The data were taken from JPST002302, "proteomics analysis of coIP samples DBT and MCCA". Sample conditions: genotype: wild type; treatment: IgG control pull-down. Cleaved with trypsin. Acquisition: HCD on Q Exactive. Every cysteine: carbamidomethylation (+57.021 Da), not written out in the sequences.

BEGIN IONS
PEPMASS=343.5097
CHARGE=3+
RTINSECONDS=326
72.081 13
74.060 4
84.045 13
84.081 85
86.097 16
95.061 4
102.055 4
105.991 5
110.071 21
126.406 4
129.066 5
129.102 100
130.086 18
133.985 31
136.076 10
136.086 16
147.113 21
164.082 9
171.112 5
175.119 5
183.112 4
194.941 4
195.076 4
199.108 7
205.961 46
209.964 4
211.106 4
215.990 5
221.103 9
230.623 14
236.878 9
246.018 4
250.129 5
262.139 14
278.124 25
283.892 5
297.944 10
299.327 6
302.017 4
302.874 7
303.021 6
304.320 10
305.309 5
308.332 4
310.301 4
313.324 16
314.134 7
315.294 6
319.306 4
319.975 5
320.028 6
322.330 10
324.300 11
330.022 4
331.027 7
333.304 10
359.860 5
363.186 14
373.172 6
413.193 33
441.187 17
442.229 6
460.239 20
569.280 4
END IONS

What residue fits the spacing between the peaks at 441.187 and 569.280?
Difference 128.093, in line with lysine (K) (residue mass 128.095).

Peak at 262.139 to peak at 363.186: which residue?
Spacing 101.047 -> threonine (T), residue mass 101.048.

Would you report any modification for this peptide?
Yes, list an acetaldehyde adduct on the N-terminus.

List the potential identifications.
1. (+26)-HGGYKPTDK: 0.90

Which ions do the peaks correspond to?
74.060: y(1)++ | 84.081: immonium K-NH3 | 110.071: immonium H | 129.102: y(1)-H2O+ | 130.086: y(1)-NH3+ | 136.076: immonium Y | 136.086: a(1)+ | 147.113: y(1)+ | 164.082: b(1)+ | 221.103: b(2)+ | 230.623: y(4)++ | 250.129: a(3)+ | 262.139: y(2)+ | 278.124: b(3)+ | 314.134: int(PTD) | 363.186: y(3)+ | 413.193: a(4)+ | 441.187: b(4)+ | 442.229: y(4)-H2O+ | 460.239: y(4)+ | 569.280: b(5)+

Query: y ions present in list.
y1, y2, y3 and y4.

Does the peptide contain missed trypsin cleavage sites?
The peptide contains none.

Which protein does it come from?
Creatine kinase M-type (Ckm, P07310), residues 97 to 105.

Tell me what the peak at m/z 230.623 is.
The ion observed at m/z 230.623 is y(4)++. It represents the last 4 residues (PTDK), charge 2+.